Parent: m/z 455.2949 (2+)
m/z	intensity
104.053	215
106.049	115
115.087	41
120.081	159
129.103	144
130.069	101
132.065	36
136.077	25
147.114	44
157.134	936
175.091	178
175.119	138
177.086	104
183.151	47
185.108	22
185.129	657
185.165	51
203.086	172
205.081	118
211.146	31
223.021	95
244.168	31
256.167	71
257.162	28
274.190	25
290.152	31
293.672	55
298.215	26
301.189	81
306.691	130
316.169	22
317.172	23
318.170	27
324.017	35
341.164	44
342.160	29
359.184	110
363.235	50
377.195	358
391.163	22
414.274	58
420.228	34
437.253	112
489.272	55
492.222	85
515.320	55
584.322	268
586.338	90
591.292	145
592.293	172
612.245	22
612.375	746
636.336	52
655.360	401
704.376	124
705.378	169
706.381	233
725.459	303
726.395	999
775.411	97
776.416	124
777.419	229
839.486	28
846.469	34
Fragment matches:
129.103 → y1-H2O
147.114 → y1
157.134 → a2
185.129 → b2
244.168 → y2
298.215 → b3
301.189 → y3
306.691 → y6 2+
363.235 → y7 2+
414.274 → y4
515.320 → y5
612.375 → y6
725.459 → y7
Candidates, best first:
* ALLPTLGPK, high
Elemental formula: C43H76N10O11 | Mass error: +6.3 ppm | Bonds covered: 7 of 8 | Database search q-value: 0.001 | Neutral mass: 908.575 Da
Probably mixed in: ALAAFYVR (2+), giving y1 175.119, b3 256.167, y2 274.190, y3 437.253, y4 584.322, y5 655.360, y6 726.395, y7 839.486

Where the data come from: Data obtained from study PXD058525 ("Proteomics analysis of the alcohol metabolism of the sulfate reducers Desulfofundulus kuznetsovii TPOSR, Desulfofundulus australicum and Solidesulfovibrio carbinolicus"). Conditions of this sample: material: cells; genotype: wild type; treatment: electron donor: methanol; dose: 20 mM; medium: sulfate basal medium with cobalt and vitamin B12; time: mid-exponential phase. The sample was digested using trypsin. Spectra were acquired by HCD fragmentation; the instrument was Orbitrap Exploris 480.